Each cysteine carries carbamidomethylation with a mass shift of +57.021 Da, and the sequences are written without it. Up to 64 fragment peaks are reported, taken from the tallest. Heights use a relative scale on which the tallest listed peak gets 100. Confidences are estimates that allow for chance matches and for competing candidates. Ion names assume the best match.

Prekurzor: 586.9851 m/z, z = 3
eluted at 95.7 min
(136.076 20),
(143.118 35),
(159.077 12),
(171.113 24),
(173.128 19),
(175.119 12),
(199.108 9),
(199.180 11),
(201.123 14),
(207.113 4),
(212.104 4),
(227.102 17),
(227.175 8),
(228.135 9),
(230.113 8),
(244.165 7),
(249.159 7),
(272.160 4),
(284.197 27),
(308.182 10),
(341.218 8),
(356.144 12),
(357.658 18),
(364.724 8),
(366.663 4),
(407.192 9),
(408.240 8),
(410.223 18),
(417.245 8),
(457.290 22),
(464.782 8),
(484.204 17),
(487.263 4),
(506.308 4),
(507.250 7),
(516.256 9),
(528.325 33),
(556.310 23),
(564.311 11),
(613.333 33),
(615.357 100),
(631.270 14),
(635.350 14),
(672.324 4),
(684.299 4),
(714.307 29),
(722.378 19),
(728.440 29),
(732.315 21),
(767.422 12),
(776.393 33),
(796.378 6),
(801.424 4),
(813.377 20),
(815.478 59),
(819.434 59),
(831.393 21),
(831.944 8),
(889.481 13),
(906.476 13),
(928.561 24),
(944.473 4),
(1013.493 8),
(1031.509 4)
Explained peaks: y2 (244.165), y4 (457.290), y5 (528.325), y6 (615.357), y6^2 (308.182), y7 (728.440), y7^2 (364.724), y8 (815.478), y8^2 (408.240), y9 (928.561), y9^2 (464.782), b2 (227.102), b3 (356.144), b4 (484.204), b5 (631.270), b6 (732.315), b7 (831.393), b8 (944.473), b9 (1031.509), b6-H2O (714.307), b7-H2O (813.377), b9-H2O (1013.493), a2 (199.108), internal SA (159.077), internal TV-CO (173.128), internal TV (201.123), internal LSA (272.160)
Candidate: PEEQFTVLSLSAGRPK
Conf.: 0.99
Not ruled out: -
Mods: none; Elemental formula: C78H127N21O25; Intensity explained: 51%; Protein's organism: Homo sapiens; Order not shown by the fragments: P1-E2, G13-R14, P15-K16

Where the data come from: Source organism: Homo sapiens. Experimental condition: strain: SKOV3; material: exosomes from cell culture; health: epithelial ovarian cancer; method: Q Exactive LC-MS/MS. Fragmentation: HCD.